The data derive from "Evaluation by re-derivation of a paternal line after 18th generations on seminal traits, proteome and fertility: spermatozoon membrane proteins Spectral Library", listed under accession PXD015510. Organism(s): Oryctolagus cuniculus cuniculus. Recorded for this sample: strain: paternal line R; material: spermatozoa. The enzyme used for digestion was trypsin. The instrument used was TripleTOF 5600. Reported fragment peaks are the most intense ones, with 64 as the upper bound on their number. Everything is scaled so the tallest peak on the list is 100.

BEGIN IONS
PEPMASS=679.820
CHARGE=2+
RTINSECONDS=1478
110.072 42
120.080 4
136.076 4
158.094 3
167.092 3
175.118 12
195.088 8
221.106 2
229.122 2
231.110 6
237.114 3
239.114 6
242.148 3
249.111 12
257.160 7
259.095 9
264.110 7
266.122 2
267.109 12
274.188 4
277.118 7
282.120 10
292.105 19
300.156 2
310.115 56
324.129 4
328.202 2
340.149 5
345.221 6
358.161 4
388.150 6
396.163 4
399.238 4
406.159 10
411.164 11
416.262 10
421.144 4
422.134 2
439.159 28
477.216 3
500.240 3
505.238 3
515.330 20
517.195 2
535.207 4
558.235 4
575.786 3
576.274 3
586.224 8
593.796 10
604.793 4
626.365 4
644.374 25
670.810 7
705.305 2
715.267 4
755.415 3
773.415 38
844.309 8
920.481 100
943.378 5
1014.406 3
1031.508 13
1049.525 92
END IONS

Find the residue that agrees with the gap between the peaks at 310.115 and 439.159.
Delta = 129.044; match: glutamate (E) (residue mass 129.043).

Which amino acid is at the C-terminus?
Residue: arginine (R).

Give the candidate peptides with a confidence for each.
DGHEFEEVAAVR - very high

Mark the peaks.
{"imm(H)": 110.072, "imm(F)": 120.080, "y1-NH3": 158.094, "internal-GH-CO": 167.092, "y1": 175.118, "internal-GH": 195.088, "internal-HE-CO": 239.114, "internal-VAA": 242.148, "y2-NH3": 257.160, "internal-EE": 259.095, "internal-HE": 267.109, "y2": 274.188, "internal-EF": 277.118, "a3": 282.120, "b3-H2O": 292.105, "internal-EVA": 300.156, "b3": 310.115, "internal-GHE": 324.129, "y3-NH3": 328.202, "internal-EEV-H2O": 340.149, "y3": 345.221, "internal-EEV": 358.161, "internal-EFE-H2O": 388.150, "y4-NH3": 399.238, "internal-EFE": 406.159, "a4": 411.164, "y4": 416.262, "b4-H2O": 421.144, "b4": 439.159, "y5": 515.330, "b5": 586.224, "y10++": 593.796, "y6-H2O": 626.365, "y6": 644.374, "prec-H2O++": 670.810, "b6": 715.267, "y7": 773.415, "b7": 844.309, "y8": 920.481, "b8": 943.378, "b9": 1014.406, "y9-H2O": 1031.508, "y9": 1049.525}

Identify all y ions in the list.
y1, y2, y3, y4, y5, y6, y7, y8, y9 and y10.

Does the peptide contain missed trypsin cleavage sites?
No site was missed.

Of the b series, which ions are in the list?
b3, b4, b5, b6, b7, b8 and b9.

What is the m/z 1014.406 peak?
The m/z 1014.406 peak is b9, meaning the first 9 residues (DGHEFEEVA), charge 1+.